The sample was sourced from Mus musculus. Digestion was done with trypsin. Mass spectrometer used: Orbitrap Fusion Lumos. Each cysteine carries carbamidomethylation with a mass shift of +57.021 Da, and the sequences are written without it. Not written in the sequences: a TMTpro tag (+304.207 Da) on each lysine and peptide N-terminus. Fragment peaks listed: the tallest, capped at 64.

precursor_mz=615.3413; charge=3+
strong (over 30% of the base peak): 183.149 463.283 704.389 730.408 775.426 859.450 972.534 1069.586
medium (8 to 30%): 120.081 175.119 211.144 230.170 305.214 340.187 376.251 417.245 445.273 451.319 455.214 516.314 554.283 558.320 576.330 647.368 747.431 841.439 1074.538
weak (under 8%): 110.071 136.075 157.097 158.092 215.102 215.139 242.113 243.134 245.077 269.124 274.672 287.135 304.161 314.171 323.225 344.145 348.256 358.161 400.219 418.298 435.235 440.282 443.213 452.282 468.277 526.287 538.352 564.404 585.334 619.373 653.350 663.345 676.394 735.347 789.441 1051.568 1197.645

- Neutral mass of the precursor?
  Result 1843.002 Da; calc: (m/z − 1.00728) × 3.

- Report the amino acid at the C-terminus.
  Arginine, symbol R.

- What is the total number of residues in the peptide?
  Number of residues: 15.

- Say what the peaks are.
  158.092 [y1-NH3]; 175.119 [y1]; 183.149 [int. PL-CO]; 211.144 [int. PL]; 215.102 [int. DV]; 215.139 [int. LE-CO]; 242.113 [int. P[Oxidation]AG]; 243.134 [int. LE]; 245.077 [int. ED]; 287.135 [y2-NH3]; 304.161 [y2]; 305.214 [cleaved tag]; 314.171 [int. DVV]; 340.187 [int. PLE]; 344.145 [int. EDV]; 348.256 [a1]; 358.161 [int. LED]; 376.251 [b1]; 400.219 [y3-NH3]; 417.245 [y3]; 443.213 [int. EDVV]; 445.273 [b2-H2O]; 455.214 [int. PLED]; 463.283 [b2]; 516.314 [y4]; 526.287 [y9-H2O++]; 554.283 [int. PLEDV]; 558.320 [b3-H2O]; 576.330 [b3]; 619.373 [a4]; 647.368 [b4]; 653.350 [int. PLEDVV]; 676.394 [a5]; 704.389 [b5]; 730.408 [y6]; 747.431 [a6]; 775.426 [b6]; 841.439 [y7-H2O]; 859.450 [y7]; 972.534 [y8]; 1051.568 [y9-H2O]; 1069.586 [y9]; 1197.645 [y11]

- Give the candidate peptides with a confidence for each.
  ASP[Oxidation]AGAPLEDVVIER (0.90)

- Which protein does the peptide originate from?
  Peptidyl-prolyl cis-trans isomerase FKBP10 (Fkbp10, Q61576), residues 33 to 47.

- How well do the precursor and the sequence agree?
  The deviation from the calculated m/z of 615.3410 is +0.5 ppm.

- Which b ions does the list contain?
  b1, b2, b3, b4, b5 and b6.